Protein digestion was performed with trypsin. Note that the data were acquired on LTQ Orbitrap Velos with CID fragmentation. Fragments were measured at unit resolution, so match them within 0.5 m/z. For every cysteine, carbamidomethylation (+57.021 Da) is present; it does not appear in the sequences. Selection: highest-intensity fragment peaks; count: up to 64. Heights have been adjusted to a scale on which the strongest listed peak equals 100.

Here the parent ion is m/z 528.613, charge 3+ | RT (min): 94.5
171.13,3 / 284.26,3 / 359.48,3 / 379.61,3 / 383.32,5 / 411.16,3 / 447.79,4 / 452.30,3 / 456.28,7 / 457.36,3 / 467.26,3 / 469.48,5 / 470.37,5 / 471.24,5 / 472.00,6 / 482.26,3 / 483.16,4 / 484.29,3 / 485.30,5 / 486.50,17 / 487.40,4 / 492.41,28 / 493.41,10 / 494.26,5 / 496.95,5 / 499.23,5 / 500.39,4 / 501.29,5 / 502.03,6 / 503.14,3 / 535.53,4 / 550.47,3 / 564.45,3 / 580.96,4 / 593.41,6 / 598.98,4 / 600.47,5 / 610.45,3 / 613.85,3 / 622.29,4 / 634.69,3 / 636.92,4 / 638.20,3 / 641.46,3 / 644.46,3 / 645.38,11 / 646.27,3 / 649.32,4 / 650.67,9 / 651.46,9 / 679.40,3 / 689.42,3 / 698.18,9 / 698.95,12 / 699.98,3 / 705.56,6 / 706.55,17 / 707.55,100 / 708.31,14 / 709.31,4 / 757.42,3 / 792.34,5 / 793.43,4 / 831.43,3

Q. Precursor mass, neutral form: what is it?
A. It is 1582.817 Da, since (m/z − 1.00728) × 3 gives that value.

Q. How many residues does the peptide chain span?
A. Residue count: 13.

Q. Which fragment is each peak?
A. 383.32 is y3 +VVR(+10.01), 645.38 is y5 +DF, 707.55 is y11 2+, 171.13 is b2 +AV, 650.67 is y10 2+ or b11 2+

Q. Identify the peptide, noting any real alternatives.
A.
#1 AVLDHQQFDFVVR(+10.01): 0.99

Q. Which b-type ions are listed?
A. b2.

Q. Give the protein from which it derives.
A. Myotubularin-related protein 5 (SBF1, O95248), residues 615 to 627.

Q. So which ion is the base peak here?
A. At m/z 707.55 the ion is y11 2+, which denotes the last 11 residues (LDHQQFDFVVR), charge 2+.

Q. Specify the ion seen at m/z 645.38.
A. What appears at m/z 645.38 is y5, namely the last 5 residues (DFVVR), charge 1+.